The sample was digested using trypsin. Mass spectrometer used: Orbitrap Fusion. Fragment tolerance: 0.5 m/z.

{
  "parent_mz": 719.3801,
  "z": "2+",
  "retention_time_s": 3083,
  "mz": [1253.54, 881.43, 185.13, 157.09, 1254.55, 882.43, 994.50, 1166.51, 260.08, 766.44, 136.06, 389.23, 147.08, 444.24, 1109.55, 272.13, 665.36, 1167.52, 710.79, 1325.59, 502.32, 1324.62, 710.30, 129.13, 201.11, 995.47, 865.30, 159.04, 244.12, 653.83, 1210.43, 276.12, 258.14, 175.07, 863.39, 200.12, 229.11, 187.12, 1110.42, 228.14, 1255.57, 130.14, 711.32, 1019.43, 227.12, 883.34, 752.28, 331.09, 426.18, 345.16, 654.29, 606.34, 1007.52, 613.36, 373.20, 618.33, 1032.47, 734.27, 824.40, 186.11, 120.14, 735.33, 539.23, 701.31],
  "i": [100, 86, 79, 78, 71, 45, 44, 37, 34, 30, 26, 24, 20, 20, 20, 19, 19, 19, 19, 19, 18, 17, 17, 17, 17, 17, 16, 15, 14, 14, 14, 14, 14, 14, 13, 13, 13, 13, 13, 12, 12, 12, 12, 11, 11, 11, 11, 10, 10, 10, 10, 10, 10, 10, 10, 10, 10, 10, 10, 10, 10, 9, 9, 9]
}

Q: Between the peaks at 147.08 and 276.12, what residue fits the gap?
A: The spacing of 129.04 matches glutamate (E), whose residue mass is 129.04.

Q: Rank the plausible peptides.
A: LASADIDSYLLEK (99%)

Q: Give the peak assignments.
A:
* 147.08 = y1
* 276.12 = y2
* 389.23 = y3
* 502.32 = y4
* 665.36 = y5
* 752.28 = y6
* 1166.51 = y10
* 1253.54 = y11
* 1324.62 = y12
* 185.13 = b2
* 272.13 = b3
* 129.13 = y1-H2O
* 258.14 = y2-H2O
* 157.09 = a2
* 244.12 = a3
* 710.30 = prec-H2O++
* 136.06 = Imm-Y
* 1167.52 = y10 iso1
* 1254.55 = y11 iso1

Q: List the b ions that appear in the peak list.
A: b2 and b3.

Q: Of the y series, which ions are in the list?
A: y1, y2, y3, y4, y5, y6, y10, y11 and y12.